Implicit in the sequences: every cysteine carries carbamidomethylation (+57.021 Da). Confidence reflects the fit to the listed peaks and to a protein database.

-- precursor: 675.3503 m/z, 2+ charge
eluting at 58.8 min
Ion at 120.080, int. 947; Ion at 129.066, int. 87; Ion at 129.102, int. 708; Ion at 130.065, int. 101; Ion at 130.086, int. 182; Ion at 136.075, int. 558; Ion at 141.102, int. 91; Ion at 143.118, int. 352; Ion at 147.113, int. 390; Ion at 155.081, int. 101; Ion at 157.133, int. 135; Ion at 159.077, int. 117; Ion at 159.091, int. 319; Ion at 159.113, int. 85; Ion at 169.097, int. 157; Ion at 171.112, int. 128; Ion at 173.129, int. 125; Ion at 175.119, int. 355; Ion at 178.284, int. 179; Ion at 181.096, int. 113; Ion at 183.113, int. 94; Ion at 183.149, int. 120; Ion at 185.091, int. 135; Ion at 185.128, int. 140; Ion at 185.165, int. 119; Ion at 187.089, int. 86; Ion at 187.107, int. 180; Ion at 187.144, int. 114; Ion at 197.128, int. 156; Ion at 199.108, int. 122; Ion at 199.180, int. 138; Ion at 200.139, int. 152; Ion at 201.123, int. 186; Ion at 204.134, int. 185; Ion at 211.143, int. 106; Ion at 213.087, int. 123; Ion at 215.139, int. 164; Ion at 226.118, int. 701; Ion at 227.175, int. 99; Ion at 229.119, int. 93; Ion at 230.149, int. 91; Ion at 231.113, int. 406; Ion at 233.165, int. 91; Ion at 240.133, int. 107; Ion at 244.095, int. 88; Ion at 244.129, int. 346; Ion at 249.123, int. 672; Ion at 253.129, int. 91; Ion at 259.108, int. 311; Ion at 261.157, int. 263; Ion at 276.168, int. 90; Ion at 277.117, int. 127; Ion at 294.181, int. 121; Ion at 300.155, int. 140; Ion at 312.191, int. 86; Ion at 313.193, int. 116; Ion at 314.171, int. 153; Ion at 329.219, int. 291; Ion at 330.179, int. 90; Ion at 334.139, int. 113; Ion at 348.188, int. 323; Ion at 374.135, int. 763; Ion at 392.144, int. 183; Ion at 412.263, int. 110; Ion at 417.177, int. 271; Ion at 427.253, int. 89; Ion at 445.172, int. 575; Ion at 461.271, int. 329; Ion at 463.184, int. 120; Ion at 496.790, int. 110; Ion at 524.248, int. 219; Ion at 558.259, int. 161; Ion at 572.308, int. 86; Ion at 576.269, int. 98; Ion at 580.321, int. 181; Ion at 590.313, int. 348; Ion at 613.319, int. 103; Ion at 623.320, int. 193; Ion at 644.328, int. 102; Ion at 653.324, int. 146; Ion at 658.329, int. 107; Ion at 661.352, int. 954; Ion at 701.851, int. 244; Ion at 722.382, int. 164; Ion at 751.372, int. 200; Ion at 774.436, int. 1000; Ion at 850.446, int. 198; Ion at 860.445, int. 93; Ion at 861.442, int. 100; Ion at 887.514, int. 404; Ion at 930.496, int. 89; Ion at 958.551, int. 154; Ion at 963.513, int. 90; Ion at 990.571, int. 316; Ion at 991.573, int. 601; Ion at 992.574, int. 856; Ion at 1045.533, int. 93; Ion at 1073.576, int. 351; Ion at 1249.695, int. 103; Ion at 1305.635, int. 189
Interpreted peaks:
147.113	y1
261.157	y2
348.188	y3
461.271	y4
590.313	y5
661.352	y6
774.436	y7
887.514	y8
958.551	y9
1073.576	y10
277.117	b2
392.144	b3
463.184	b4
576.269	b5
129.102	y1-H2O
130.086	y1-NH3
244.129	y2-NH3
330.179	y3-H2O
572.308	y5-H2O
644.328	y6-NH3
259.108	b2-H2O
374.135	b3-H2O
445.172	b4-H2O
558.259	b5-H2O
249.123	a2
157.133	AL-CO internal
173.129	LS-CO internal
183.113	LS-H2O internal
185.128	AL internal
199.180	LL-CO internal
201.123	LS internal
227.175	LL internal
300.155	DAL internal
314.171	LAE internal
334.139	FDA internal
427.253	LLAE internal
120.080	imm F
Suggested sequence: EFDALLAELSNK
Certainty: almost certain, 99%
Other contenders: none
Modifications: none
Precursor mass error: -1.0 ppm
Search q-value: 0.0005
Precursor neutral mass: 1348.686 Da
Order taken from the database: E1-F2

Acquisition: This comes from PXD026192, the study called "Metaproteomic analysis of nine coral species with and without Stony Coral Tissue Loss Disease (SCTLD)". Experimental condition: organism: Meandrina meandrites; material: coral nubbin (tissue with skeleton). Protein digestion was performed with trypsin. Instrument | Orbitrap Fusion Lumos.